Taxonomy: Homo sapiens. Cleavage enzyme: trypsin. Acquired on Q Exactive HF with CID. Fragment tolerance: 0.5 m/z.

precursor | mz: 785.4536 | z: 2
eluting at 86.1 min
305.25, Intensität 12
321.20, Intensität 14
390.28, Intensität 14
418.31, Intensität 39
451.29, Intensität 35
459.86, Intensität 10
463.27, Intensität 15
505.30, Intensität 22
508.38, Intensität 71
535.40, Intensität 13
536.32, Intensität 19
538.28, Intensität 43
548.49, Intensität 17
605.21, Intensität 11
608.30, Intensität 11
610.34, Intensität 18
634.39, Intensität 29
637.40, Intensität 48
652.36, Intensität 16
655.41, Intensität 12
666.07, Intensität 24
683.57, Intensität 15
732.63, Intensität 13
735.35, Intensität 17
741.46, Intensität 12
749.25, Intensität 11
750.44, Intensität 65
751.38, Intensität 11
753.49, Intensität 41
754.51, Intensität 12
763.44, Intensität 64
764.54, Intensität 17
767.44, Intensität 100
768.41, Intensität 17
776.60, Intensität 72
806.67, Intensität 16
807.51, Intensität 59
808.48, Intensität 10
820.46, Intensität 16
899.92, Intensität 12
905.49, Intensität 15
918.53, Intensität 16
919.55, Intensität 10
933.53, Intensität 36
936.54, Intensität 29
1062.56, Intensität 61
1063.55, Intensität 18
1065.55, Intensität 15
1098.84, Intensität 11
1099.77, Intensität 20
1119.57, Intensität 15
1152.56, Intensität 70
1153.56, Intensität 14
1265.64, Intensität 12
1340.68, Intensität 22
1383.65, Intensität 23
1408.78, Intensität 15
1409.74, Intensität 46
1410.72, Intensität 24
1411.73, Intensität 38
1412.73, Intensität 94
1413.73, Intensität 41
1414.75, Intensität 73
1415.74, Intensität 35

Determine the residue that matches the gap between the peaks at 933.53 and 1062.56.
The distance between the peaks is 129.03, which fits the residue mass of glutamate (E), 129.04.

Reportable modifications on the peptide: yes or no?
Yes. Modification(s): a TMTpro tag on the N-terminus and a TMTpro tag on K9.

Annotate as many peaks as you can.
451.29: y1 | 508.38: y2 | 637.40: y3 | 750.44: y4 | 807.51: y5 | 936.54: y6 | 1065.55: y7 | 1152.56: y8 | 418.31: b1 | 505.30: b2 | 634.39: b3 | 763.44: b4 | 820.46: b5 | 933.53: b6 | 1062.56: b7 | 1119.57: b8 | 918.53: y6-H2O | 390.28: a1 | 776.60: precursor-H2O^2+ | 751.38: y4 M+1 | 764.54: b4 M+1 | 808.48: y5 M+1 | 1063.55: b7 M+1 | 1153.56: y8 M+1

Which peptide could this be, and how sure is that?
[+304.2071]-LSEEGLEGK[+304.2071] (very strong, 99%)

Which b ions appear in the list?
b1, b2, b3, b4, b5, b6, b7 and b8.

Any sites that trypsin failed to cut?
Count: 0.